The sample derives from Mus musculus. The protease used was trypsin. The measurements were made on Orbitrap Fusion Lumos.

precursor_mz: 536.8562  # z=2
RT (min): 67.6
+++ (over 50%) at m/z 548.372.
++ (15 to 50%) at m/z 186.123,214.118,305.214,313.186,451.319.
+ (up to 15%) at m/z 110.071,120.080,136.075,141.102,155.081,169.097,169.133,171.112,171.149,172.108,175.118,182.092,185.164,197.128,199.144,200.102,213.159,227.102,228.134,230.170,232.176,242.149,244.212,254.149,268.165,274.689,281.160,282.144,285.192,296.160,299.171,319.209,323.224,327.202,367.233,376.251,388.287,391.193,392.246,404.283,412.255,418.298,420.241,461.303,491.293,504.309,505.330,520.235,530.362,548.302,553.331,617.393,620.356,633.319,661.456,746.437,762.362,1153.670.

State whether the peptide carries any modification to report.
Yes. Modification entry: a TMTpro tag on K7.

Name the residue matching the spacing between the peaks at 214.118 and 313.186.
Gap 99.068: valine (V), residue mass 99.068.

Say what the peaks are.
451.319: y1, 548.372: y2, 661.456: y3, 214.118: b2, 313.186: b3, 412.255: b4, 530.362: y2-H2O, 296.160: b3-NH3, 186.123: a2, 285.192: a3, 171.149: internal VV-CO, 185.164: internal VI-CO, 199.144: internal VV, 213.159: internal VI, 305.214: intact tag

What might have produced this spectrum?
1) NVVVIPK[TMTpro] (prob. 95%)

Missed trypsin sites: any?
Zero missed sites.

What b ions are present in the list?
b2, b3 and b4.

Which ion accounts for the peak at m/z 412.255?
The identity of the m/z 412.255 peak is b4: the first 4 residues (NVVV), charge 1+.

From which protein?
Aldo-keto reductase family 1 member B7 (Akr1b7, P21300), residues 257 to 263; the same sequence is also encoded elsewhere (other genes: 2).